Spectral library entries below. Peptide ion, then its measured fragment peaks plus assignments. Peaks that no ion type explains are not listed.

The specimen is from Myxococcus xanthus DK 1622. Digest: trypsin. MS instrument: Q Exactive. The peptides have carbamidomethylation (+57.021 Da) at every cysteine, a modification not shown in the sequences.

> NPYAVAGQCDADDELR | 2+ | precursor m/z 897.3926
136.076 48% (imm(Y)); 143.118 7% (internal-AV-CO);
171.113 12% (internal-AV); 175.119 17% (y1);
184.109 12% (a2); 195.076 8% (b2-NH3);
207.113 3% (internal-YA-CO); 212.103 24% (b2);
233.128 13% (internal-PY-CO); 235.107 14% (internal-YA);
261.122 8% (internal-PY); 288.203 19% (y2);
332.161 22% (internal-PYA); 334.175 3% (internal-YAV);
347.171 3% (a3); 357.155 27% (b3-H2O);
358.138 35% (b3-NH3); 375.166 53% (b3);
417.245 19% (y3); 428.191 7% (b4-H2O);
429.176 42% (b4-NH3); 431.228 11% (internal-PYAV);
446.203 65% (b4); 517.273 8% (a5);
528.246 18% (b5-NH3); 532.271 18% (y4);
545.274 23% (b5); 599.284 6% (b6-NH3);
616.307 8% (b6); 647.301 3% (y5);
718.337 20% (y6); 833.364 7% (y7);
840.367 3% (y15^2+); 993.385 18% (y8);
1104.430 3% (y9-NH3); 1121.457 10% (y9);
1178.474 86% (y10); 1232.485 4% (y11-NH3);
1249.510 100% (y11); 1348.576 44% (y12);
1419.618 43% (y13); 1582.688 4% (y14)
Match confidence: 99%

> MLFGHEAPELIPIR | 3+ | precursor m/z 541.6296
120.081 56% (imm(F)); 175.119 47% (y1);
183.150 15% (internal-IP-CO); 193.132 14% (y3^2+);
195.088 6% (internal-GH); 199.108 6% (internal-PE-CO);
211.145 9% (internal-IP); 217.137 74% (a2);
227.102 11% (internal-PE); 245.132 15% (b2);
267.110 8% (internal-HE); 288.203 7% (y2);
324.132 7% (internal-GHE); 340.185 6% (internal-PEL);
342.156 10% (internal-FGH); 368.229 13% (y3-NH3);
385.256 100% (y3); 395.167 5% (internal-GHEA);
419.264 6% (y7^2+); 471.198 9% (internal-FGHE);
498.341 23% (y4); 587.833 5% (y10^2+);
611.424 25% (y5); 689.876 5% (y12^2+);
715.320 14% (b6); 740.466 10% (y6);
758.360 5% (a7); 786.359 26% (b7);
837.519 29% (y7); 908.553 16% (y8);
1012.455 19% (b9); 1037.602 12% (y9);
1125.547 8% (b10)
Match confidence: 99%

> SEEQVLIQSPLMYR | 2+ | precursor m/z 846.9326
136.076 22% (imm(Y)); 175.119 34% (y1);
183.149 8% (internal-PL-CO); 185.165 4% (internal-VL-CO);
189.087 13% (a2); 199.072 4% (b2-H2O);
200.140 8% (internal-QV-CO); 211.144 9% (internal-PL);
213.160 4% (internal-VL); 217.082 36% (b2);
228.134 11% (internal-QV); 240.098 24% (internal-EQ-H2O);
258.108 31% (internal-EQ); 328.115 4% (b3-H2O);
338.183 10% (y2); 339.167 12% (internal-EQV-H2O);
346.124 18% (b3); 357.178 10% (internal-EQV);
474.184 28% (b4); 555.241 12% (b5-H2O);
573.254 33% (b5); 668.332 9% (b6-H2O);
679.360 25% (y5); 686.332 15% (b6);
766.390 51% (y6); 877.430 11% (y7-NH3);
894.450 77% (y7); 989.523 5% (y8-H2O);
1007.534 77% (y8); 1120.618 100% (y9);
1219.688 31% (y10)
Match confidence: 99%

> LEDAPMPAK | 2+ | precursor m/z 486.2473
70.066 10% (imm(P)); 84.045 3% (imm(E-H2O));
84.081 5% (imm(K-NH3)); 86.097 100% (imm(L/I));
102.055 9% (imm(E)); 104.053 1% (imm(M));
129.102 7% (y1-H2O); 130.086 3% (y1-NH3);
147.113 11% (y1); 169.097 4% (internal-AP);
187.072 1% (internal-DA); 201.106 1% (internal-PM-CO);
215.139 43% (a2); 218.150 4% (y2);
229.100 3% (internal-PM); 243.134 15% (b2);
245.078 2% (internal-ED); 272.152 1% (y5^2+);
284.125 5% (internal-DAP); 297.192 3% (y3-H2O);
315.203 45% (y3); 358.161 8% (b3);
397.191 2% (internal-APMP); 446.244 2% (y4);
543.297 14% (y5); 614.333 9% (y6);
729.360 18% (y7); 840.392 2% (y8-H2O);
858.401 8% (y8)
Match confidence: 99%